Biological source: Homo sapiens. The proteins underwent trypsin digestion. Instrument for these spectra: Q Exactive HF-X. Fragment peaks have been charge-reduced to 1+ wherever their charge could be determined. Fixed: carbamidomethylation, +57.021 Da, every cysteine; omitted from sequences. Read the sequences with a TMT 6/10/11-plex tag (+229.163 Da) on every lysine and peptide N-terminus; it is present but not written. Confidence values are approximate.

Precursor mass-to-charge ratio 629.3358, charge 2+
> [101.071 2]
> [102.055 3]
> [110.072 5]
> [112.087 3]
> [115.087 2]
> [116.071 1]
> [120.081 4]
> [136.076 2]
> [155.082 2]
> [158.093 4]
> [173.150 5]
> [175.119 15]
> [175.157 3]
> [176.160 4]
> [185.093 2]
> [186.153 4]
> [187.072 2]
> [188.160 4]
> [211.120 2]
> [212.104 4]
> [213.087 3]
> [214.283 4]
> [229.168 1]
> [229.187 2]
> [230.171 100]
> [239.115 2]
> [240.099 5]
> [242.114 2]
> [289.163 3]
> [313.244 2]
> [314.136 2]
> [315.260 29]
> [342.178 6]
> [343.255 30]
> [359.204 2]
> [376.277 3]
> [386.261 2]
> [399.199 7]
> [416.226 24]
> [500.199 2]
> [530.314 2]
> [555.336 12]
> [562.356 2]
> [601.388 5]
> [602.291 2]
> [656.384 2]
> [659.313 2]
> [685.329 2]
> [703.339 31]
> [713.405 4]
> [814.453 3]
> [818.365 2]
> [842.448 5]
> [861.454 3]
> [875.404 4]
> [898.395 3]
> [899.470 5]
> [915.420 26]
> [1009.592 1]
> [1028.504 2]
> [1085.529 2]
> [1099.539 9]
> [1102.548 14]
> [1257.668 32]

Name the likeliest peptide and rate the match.
1) LPDTGEGPSR [0.99]

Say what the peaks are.
102.06 is imm E | 112.09 is imm R-NH3 | 155.08 is internal GP | 158.09 is y1-NH3 | 175.12 is y1 | 185.09 is internal PS | 187.07 is internal GE | 213.09 is internal PD | 230.17 is tag ion | 242.11 is internal GPS | 314.14 is internal PDT | 315.26 is a1 | 342.18 is y3-NH3 | 343.26 is b1 | 359.20 is y3 | 399.20 is y4-NH3 | 416.23 is y4 | 500.20 is internal PDTGE | 555.34 is b3 | 602.29 is y6 | 656.38 is b4 | 685.33 is y7-H2O | 703.34 is y7 | 713.41 is b5 | 814.45 is a6 | 818.37 is y8 | 842.45 is b6 | 898.40 is y9-NH3 | 899.47 is b7 | 915.42 is y9 | 1257.67 is prec

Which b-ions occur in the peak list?
b1, b3, b4, b5, b6 and b7.

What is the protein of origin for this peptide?
Tensin-3 (TNS3, Q68CZ2), residues 746 to 755.